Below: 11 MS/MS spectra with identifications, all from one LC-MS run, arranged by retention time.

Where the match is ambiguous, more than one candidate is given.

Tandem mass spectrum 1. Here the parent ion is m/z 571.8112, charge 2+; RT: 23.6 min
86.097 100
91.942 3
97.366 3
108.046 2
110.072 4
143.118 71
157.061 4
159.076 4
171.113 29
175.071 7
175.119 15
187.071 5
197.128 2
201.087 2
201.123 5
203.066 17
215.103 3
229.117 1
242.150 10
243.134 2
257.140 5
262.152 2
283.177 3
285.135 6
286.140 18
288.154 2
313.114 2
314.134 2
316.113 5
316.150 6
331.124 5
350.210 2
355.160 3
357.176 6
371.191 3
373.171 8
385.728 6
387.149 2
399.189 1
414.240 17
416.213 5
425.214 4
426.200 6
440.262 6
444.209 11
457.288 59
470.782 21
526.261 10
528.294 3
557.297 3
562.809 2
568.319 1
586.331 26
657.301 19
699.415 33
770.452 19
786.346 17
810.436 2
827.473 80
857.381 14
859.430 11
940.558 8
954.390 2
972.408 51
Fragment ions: 86.097 -> immonium L/I | 827.473 -> y8 | 457.288 -> y4 | 699.415 -> y6 | 586.331 -> y5 | 470.782 -> y9++ | 770.452 -> y7 | 203.066 -> b2 | 414.240 -> y8++ | 175.119 -> y1 | 444.209 -> b5 | 242.150 -> internal IGA | 940.558 -> y9 | 373.171 -> b4 | 175.071 -> a2 | 440.262 -> y4-NH3 | 316.150 -> b3 | 426.200 -> b5-H2O | 385.728 -> y7++ | 416.213 -> a5 | 201.123 -> internal DI-CO | 371.191 -> internal GALE | 355.160 -> b4-H2O | 528.294 -> y10++ | 557.297 -> b6 | 283.177 -> internal PGK | 562.809 -> prec-H2O++ | 243.134 -> internal LE | 288.154 -> a3 | 350.210 -> y6++ | 229.117 -> internal DI | 568.319 -> y5-H2O
Candidate sequences:
* SDIGALEPGKR [high]
Intensity explained: 61% | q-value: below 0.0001 | Taxon: Paracoccus denitrificans | Observed mass: 1141.608 Da
Another precursor seems to contribute: AVDAEMTYSR (2+, m/z 571.76): 171.113 -> b2 | 262.152 -> y2 | 286.140 -> b3 | 357.176 -> b4 | 425.214 -> y3 | 526.261 -> y4 | 657.301 -> y5 | 786.346 -> y6 | 857.381 -> y7 | 972.408 -> y8

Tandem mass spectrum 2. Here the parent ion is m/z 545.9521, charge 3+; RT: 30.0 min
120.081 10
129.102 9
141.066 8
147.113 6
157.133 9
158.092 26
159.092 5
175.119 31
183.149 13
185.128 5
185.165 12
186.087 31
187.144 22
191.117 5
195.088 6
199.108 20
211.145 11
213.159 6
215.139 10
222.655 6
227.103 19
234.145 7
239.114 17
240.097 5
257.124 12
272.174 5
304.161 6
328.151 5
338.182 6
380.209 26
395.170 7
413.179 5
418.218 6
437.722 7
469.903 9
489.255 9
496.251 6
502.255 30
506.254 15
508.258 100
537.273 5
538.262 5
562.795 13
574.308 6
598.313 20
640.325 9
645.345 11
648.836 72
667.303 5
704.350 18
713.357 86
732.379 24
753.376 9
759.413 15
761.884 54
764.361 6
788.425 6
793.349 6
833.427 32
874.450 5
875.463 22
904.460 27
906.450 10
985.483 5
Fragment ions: 508.258 -> y13+++ | 713.357 -> y12++ | 648.836 -> y11++ | 761.884 -> y13++ | 175.119 -> y1 | 380.209 -> y6++ | 158.092 -> y1-NH3 | 199.108 -> internal PE-CO | 598.313 -> y10++ | 227.103 -> internal PE | 704.350 -> y12-H2O++ | 506.254 -> y8++ | 759.413 -> y6 | 183.149 -> a2 | 562.795 -> y9++ | 211.145 -> b2 | 157.133 -> internal AL-CO | 640.325 -> y11-NH3++ | 753.376 -> y13-NH3++ | 437.722 -> y7++ | 222.655 -> y3++ | 185.128 -> internal AL | 328.151 -> internal PET
Candidate sequences:
* LPETALHDGEELRR [high]
Intensity explained: 58% | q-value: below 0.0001 | Taxon: Paracoccus denitrificans | Observed mass: 1634.834 Da
Another precursor seems to contribute: NAATSGVAGWR (2+, m/z 545.27): 186.087 -> b2 | 257.124 -> b3 | 418.218 -> y3 | 489.255 -> y4 | 645.345 -> y6 | 732.379 -> y7 | 833.427 -> y8 | 904.460 -> y9

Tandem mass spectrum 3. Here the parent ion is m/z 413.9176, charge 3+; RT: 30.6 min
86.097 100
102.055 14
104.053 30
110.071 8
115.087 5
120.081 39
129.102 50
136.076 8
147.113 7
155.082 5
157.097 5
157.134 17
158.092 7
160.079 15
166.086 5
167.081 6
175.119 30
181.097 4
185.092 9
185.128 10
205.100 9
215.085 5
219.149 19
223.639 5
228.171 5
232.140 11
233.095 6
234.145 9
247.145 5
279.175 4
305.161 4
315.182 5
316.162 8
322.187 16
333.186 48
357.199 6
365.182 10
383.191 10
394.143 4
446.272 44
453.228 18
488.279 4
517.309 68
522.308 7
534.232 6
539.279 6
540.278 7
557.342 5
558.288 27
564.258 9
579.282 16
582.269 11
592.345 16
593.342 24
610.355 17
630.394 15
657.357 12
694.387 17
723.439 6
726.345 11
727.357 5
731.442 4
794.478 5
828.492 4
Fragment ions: 86.097 -> immonium L/I | 517.309 -> y5 | 333.186 -> y3 | 446.272 -> y4 | 175.119 -> y1 | 157.134 -> internal IA-CO | 610.355 -> b6 | 592.345 -> b6-H2O | 630.394 -> y6 | 232.140 -> y2 | 185.128 -> internal IA | 383.191 -> internal PSPT | 185.092 -> internal PS | 316.162 -> y3-NH3 | 158.092 -> y1-NH3 | 723.439 -> b7 | 167.081 -> internal PS-H2O | 157.097 -> internal PS-CO | 228.171 -> b2 | 794.478 -> b8 | 223.639 -> y4++ | 731.442 -> y7 | 828.492 -> y8
Candidate sequences:
* VKPSPTIAITGR [high]
Intensity explained: 48% | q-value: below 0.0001 | Taxon: Paracoccus denitrificans | Observed mass: 1238.731 Da

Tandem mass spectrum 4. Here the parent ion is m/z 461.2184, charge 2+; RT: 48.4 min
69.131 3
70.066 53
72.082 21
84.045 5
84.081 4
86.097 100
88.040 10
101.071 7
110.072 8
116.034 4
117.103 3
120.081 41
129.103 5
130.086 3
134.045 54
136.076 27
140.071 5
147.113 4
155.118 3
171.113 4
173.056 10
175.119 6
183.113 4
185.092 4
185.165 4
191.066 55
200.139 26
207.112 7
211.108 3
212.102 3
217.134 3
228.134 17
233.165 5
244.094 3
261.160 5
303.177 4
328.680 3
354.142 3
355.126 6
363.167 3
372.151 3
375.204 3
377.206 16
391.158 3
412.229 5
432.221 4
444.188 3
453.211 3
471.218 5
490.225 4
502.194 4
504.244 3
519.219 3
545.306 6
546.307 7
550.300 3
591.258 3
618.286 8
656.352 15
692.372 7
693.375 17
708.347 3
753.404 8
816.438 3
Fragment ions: 86.097 -> immonium L/I | 191.066 -> y2 | 134.045 -> y1 | 120.081 -> immonium F | 200.139 -> a2 | 72.082 -> immonium V | 228.134 -> b2 | 173.056 -> y2-H2O | 88.040 -> immonium D | 618.286 -> b6 | 101.071 -> immonium Q | 261.160 -> internal FL | 84.045 -> immonium Q-NH3 | 233.165 -> internal FL-CO | 471.218 -> b5 | 116.034 -> y1-H2O | 171.113 -> internal LG | 372.151 -> internal QAGD | 453.211 -> b5-H2O | 244.094 -> internal AGD | 211.108 -> b2-NH3
Candidate sequences:
* VQAGDFLGD [high]
Intensity explained: 58% | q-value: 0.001 | Taxon: Paracoccus denitrificans | Observed mass: 920.422 Da
Another precursor seems to contribute: NLFLEAGR (2+, m/z 460.25): 175.119 -> y1 | 303.177 -> y3 | 375.204 -> b3 | 432.221 -> y4 | 545.306 -> y5 | 692.372 -> y6

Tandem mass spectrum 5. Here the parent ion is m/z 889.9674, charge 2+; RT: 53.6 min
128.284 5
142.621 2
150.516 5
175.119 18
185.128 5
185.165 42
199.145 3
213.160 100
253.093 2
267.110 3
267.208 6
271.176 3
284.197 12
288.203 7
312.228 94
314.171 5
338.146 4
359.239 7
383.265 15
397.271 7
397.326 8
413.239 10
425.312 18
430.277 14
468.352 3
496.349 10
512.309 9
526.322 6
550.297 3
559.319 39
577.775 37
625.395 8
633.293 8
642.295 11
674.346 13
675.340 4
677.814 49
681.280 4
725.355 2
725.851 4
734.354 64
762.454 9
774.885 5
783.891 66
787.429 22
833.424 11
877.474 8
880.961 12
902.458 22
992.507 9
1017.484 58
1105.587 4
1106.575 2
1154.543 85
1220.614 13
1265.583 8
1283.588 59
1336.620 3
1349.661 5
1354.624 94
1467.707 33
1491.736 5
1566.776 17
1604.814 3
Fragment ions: 213.160 -> b2 | 312.228 -> b3 | 1354.624 -> y12 | 1154.543 -> y10 | 783.891 -> y14++ | 734.354 -> y13++ | 1283.588 -> y11 | 1017.484 -> y9 | 677.814 -> y12++ | 185.165 -> a2 | 559.319 -> y5 | 577.775 -> y10++ | 1467.707 -> y13 | 787.429 -> y7 | 902.458 -> y8 | 175.119 -> y1 | 425.312 -> b4 | 1566.776 -> y14 | 383.265 -> internal VVIA | 430.277 -> y4 | 1220.614 -> b11 | 674.346 -> y6 | 880.961 -> prec-H2O++ | 284.197 -> internal VIA | 833.424 -> y15++ | 642.295 -> y11++ | 496.349 -> b5 | 413.239 -> internal VIAE | 762.454 -> b7 | 992.507 -> b9 | 1265.583 -> y11-H2O | 877.474 -> b8 | 625.395 -> b6 | 633.293 -> y11-H2O++ | 288.203 -> y2 | 359.239 -> y3 | 1491.736 -> b14 | 774.885 -> y14-H2O++ | 314.171 -> internal IAE | 1349.661 -> b12 | 185.128 -> internal IA | 725.851 -> y13-NH3++ | 1105.587 -> b10 | 338.146 -> internal AEH | 1604.814 -> b15 | 199.145 -> internal VV | 271.176 -> y2-NH3 | 1336.620 -> y12-H2O | 468.352 -> a5 | 267.110 -> internal EH | 725.355 -> y13-H2O++ | 253.093 -> internal HD
Candidate sequences:
* LVVIAEHDDIDEAAIR [high]
Intensity explained: 95% | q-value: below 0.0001 | Taxon: Paracoccus denitrificans | Observed mass: 1777.920 Da

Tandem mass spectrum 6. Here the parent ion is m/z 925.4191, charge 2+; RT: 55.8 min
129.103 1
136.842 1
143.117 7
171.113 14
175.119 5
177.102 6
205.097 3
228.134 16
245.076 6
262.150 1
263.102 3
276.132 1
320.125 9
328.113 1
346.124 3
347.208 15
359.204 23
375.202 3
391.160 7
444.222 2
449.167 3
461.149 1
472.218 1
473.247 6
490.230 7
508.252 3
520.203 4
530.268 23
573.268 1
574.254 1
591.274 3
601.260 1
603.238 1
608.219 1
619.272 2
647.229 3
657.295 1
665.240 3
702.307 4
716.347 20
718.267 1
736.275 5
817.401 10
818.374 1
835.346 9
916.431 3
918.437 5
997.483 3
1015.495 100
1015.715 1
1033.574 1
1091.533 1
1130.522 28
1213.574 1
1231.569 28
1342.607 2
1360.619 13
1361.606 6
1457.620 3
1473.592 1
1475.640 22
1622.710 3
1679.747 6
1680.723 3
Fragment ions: 1015.495 -> y9 | 1231.569 -> y11 | 1130.522 -> y10 | 530.268 -> y5 | 359.204 -> y3 | 1475.640 -> y13 | 716.347 -> y6 | 228.134 -> b3 | 347.208 -> a4 | 171.113 -> b2 | 1360.619 -> y12 | 817.401 -> y7 | 835.346 -> b8 | 320.125 -> internal GFD | 391.160 -> internal AGFD | 143.117 -> a2 | 490.230 -> b5 | 245.076 -> internal DE | 177.102 -> internal GF-CO | 473.247 -> y4 | 175.119 -> y1 | 918.437 -> y8 | 702.307 -> b7-H2O | 449.167 -> internal GFDE | 346.124 -> internal DET | 997.483 -> y9-H2O | 375.202 -> b4 | 591.274 -> a6 | 205.097 -> internal GF | 1622.710 -> y14 | 263.102 -> internal FD | 508.252 -> y9++ | 1457.620 -> y13-H2O | 619.272 -> b6 | 1342.607 -> y12-H2O | 601.260 -> b6-H2O | 472.218 -> b5-H2O | 461.149 -> internal DETD | 276.132 -> internal AGF | 262.150 -> y2 | 328.113 -> internal DET-H2O | 657.295 -> internal PTTWGN
Candidate sequences:
* VAGFDETDPTTWGNPSR [high]
Intensity explained: 89% | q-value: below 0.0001 | Taxon: Paracoccus denitrificans | Observed mass: 1848.824 Da

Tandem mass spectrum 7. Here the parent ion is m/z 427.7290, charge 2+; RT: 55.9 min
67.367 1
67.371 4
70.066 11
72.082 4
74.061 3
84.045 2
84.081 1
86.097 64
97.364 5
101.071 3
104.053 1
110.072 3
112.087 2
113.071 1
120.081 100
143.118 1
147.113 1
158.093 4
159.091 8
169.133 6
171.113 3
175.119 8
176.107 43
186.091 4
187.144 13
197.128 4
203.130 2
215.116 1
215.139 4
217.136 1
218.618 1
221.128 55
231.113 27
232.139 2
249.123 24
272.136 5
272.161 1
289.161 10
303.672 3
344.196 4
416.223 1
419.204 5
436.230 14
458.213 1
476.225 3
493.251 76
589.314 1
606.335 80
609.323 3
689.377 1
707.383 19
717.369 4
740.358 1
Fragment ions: 120.081 -> immonium F | 606.335 -> y6 | 493.251 -> y5 | 86.097 -> immonium L/I | 221.128 -> a2 | 231.113 -> b2-H2O | 249.123 -> b2 | 707.383 -> y7 | 436.230 -> y4 | 187.144 -> internal TL-CO | 289.161 -> y3 | 175.119 -> y1 | 419.204 -> y4-NH3 | 272.136 -> y3-NH3 | 197.128 -> internal TL-H2O | 344.196 -> b3-H2O | 158.093 -> y1-NH3 | 215.139 -> internal TL | 171.113 -> internal LG | 74.061 -> immonium T | 303.672 -> y6++ | 476.225 -> y5-NH3 | 112.087 -> immonium R-NH3 | 232.139 -> y2 | 589.314 -> y6-NH3 | 689.377 -> y7-H2O | 143.118 -> internal LG-CO | 272.161 -> internal TLG | 215.116 -> y2-NH3 | 218.618 -> y4++
Candidate sequences:
* FTLGFGGR [high]
Intensity explained: 83% | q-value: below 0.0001 | Taxon: Paracoccus denitrificans | Observed mass: 853.443 Da

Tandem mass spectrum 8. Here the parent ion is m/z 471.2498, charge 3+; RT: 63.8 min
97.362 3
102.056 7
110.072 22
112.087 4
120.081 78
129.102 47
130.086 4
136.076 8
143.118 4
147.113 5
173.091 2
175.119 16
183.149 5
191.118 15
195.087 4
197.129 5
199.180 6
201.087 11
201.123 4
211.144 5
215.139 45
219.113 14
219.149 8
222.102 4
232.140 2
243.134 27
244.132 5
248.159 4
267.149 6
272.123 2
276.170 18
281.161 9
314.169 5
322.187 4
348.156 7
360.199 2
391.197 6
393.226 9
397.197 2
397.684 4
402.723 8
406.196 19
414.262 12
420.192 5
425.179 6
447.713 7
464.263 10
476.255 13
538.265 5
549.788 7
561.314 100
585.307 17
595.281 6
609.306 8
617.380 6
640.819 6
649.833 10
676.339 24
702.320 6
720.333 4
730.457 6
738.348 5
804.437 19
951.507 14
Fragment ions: 561.314 -> y5 | 120.081 -> immonium F | 215.139 -> a2 | 243.134 -> b2 | 676.339 -> y6 | 804.437 -> y7 | 276.170 -> internal FK | 585.307 -> y10++ | 175.119 -> y1 | 191.118 -> internal AF-CO | 219.113 -> internal AF | 951.507 -> y8 | 476.255 -> y8++ | 201.087 -> internal EA | 649.833 -> y11++ | 464.263 -> y4 | 281.161 -> y5++ | 393.226 -> y3 | 402.723 -> y7++ | 102.056 -> immonium E | 348.156 -> internal EAF | 549.788 -> y9++ | 391.197 -> internal FKD | 640.819 -> y11-H2O++ | 314.169 -> b3 | 538.265 -> internal FFKD | 322.187 -> y2 | 112.087 -> immonium R-NH3 | 360.199 -> b6-NH3++ | 173.091 -> internal EA-CO
Candidate sequences:
* IEAFFKDPAAFR [high]
Intensity explained: 67% | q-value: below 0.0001 | Taxon: Paracoccus denitrificans | Observed mass: 1410.728 Da

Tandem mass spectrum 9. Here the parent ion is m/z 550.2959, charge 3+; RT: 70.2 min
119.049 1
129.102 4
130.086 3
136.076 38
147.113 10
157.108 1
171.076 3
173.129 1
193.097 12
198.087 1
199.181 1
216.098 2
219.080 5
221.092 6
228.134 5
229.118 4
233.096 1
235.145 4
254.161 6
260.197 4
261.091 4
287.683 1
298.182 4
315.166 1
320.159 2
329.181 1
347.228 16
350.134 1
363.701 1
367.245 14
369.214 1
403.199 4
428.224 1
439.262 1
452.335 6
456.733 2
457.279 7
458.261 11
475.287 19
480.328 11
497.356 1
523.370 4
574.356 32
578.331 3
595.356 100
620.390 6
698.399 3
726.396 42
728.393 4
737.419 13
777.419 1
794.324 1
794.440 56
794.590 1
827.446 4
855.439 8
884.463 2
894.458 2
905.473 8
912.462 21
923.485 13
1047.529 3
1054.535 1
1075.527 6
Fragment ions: 595.356 -> b5 | 794.440 -> y7 | 726.396 -> b6 | 136.076 -> immonium Y | 574.356 -> y5 | 912.462 -> b8 | 475.287 -> y4 | 347.228 -> y3 | 367.245 -> b3 | 923.485 -> y8 | 737.419 -> y6 | 193.097 -> internal GY-CO | 458.261 -> y4-NH3 | 480.328 -> b4 | 147.113 -> y1 | 855.439 -> b7 | 905.473 -> y8-H2O | 457.279 -> y4-H2O | 1075.527 -> b9 | 221.092 -> internal GY | 254.161 -> b2 | 452.335 -> a4 | 228.134 -> internal VQ | 260.197 -> y2 | 229.118 -> internal ID | 827.446 -> a7 | 129.102 -> y1-H2O | 298.182 -> b5++ | 261.091 -> internal ME | 578.331 -> b5-NH3 | 130.086 -> y1-NH3 | 1047.529 -> a9 | 698.399 -> a6 | 320.159 -> internal GYV | 216.098 -> internal QS | 894.458 -> b8-H2O | 884.463 -> a8 | 456.733 -> b8++ | 287.683 -> y5++ | 777.419 -> y7-NH3 | 428.224 -> b7++ | 369.214 -> y6++ | 198.087 -> internal QS-H2O | 315.166 -> internal VQS | 350.134 -> internal EGY | 233.096 -> internal ME-CO | 329.181 -> internal QSL | 363.701 -> b6++
Candidate sequences:
* RPIIDMEGYVQSLK [high]
Intensity explained: 93% | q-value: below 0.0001 | Taxon: Paracoccus denitrificans | Observed mass: 1647.866 Da

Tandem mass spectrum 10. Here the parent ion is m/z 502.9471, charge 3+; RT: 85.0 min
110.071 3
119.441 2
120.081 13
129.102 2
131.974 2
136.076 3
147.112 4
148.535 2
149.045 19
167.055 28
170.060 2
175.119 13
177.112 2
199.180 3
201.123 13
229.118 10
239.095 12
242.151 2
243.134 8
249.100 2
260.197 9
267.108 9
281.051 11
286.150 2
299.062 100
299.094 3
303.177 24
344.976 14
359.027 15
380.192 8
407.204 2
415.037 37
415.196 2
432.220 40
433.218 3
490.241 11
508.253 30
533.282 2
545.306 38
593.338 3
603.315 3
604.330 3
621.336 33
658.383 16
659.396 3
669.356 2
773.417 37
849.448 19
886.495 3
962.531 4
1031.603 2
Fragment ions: 432.220 -> y3 | 545.306 -> y4 | 773.417 -> y6 | 621.336 -> b5 | 508.253 -> b4 | 303.177 -> y2 | 849.448 -> b7 | 658.383 -> y5 | 175.119 -> y1 | 201.123 -> internal LD-CO | 490.241 -> b4-H2O | 229.118 -> internal LD | 267.108 -> b2 | 380.192 -> b3 | 243.134 -> internal IE | 962.531 -> b8 | 593.338 -> a5 | 110.071 -> immonium H | 886.495 -> y7 | 603.315 -> b5-H2O | 415.196 -> y3-NH3 | 249.100 -> b2-H2O | 242.151 -> internal LQ | 286.150 -> y2-NH3
Candidate sequences:
* EHLQILDLIEQR [high]
Intensity explained: 52% | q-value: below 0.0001 | Taxon: Paracoccus denitrificans | Observed mass: 1505.819 Da

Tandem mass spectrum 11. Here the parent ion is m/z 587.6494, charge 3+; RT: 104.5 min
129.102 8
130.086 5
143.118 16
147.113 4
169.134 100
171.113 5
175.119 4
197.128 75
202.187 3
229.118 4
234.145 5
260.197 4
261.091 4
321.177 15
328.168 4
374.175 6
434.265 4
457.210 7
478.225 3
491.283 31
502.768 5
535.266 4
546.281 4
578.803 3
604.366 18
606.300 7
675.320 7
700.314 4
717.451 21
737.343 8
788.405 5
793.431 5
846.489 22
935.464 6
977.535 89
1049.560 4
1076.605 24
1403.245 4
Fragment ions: 143.118 -> a2 | 675.320 -> y5 | 171.113 -> b2 | 788.405 -> y6 | 546.281 -> y4 | 175.119 -> y1
Candidate sequences:
* GIGLAATEIFLEQGWR [fairly high]
Intensity explained: 7% | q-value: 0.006 | Taxon: Paracoccus denitrificans | Observed mass: 1759.926 Da

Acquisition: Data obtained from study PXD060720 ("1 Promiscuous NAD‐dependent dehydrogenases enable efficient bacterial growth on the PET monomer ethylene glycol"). In terms of species, the sample is from Paracoccus denitrificans SD1. Recorded for this sample: material: cells. Cleavage enzyme: trypsin. Recorded with HCD fragmentation (instrument: Orbitrap Exploris 480).